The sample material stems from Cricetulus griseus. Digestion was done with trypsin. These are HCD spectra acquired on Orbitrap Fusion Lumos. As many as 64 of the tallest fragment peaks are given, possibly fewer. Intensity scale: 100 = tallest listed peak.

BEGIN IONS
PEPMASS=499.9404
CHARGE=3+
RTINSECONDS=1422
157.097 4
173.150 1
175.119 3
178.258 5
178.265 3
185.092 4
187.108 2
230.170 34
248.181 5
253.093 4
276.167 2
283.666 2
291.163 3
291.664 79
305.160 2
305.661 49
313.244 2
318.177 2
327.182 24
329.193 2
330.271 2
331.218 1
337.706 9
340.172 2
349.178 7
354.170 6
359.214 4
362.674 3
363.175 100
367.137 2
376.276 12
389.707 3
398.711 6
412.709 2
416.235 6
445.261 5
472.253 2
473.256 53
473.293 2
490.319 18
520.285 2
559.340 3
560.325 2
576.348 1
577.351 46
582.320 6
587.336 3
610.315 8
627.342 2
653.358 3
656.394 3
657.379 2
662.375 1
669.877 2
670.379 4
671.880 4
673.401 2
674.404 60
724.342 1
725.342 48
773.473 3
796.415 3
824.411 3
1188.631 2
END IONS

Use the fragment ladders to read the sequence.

Precursor m/z 499.9404, charge 3+, neutral mass 1496.799 Da.

y-ion series, C-terminus onward, starting at 19.018 (water plus a proton):
y1 376.276: +357.258 = K(+229.16)
y2 490.319: +114.043 = N
y3 577.351: +87.032 = S
y4 674.404: +97.053 = P
y5 773.473: +99.069 = V
Mass difference, last y ion to MH+: 724.33 = an unassigned stretch

b ions, from the N-terminus, starting at a proton (1.007):
b1 359.214: +358.207 = E with the terminal +229.16
b2 416.235: +57.021 = G
b3 473.256: +57.021 = G
b4 610.315: +137.059 = H
b5 725.342: +115.027 = D
b6 824.411: +99.069 = V

Peptide match [+229.1629]-EGGHDVPSNK[+229.1629]; calc. mass 1496.799 Da.

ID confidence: 99%
Peak assignments: 376.276 -> y1 | 490.319 -> y2 | 577.351 -> y3 | 674.404 -> y4 | 337.706 -> y4 2+ | 773.473 -> y5 | 359.214 -> b1 | 416.235 -> b2 | 473.256 -> b3 | 610.315 -> b4 | 305.661 -> b4 2+ | 725.342 -> b5 | 363.175 -> b5 2+ | 824.411 -> b6 | 412.709 -> b6 2+ | 473.293 -> y2-NH3 | 559.340 -> y3-H2O | 560.325 -> y3-NH3 | 656.394 -> y4-H2O | 657.379 -> y4-NH3 | 329.193 -> y4-NH3 2+ | 354.170 -> b5-H2O 2+ | 331.218 -> a1 | 445.261 -> a3 | 582.320 -> a4 | 796.415 -> a6 | 157.097 -> int PS-CO | 185.092 -> int PS | 253.093 -> int HD | 367.137 -> int GGHD | 230.170 -> cleaved tag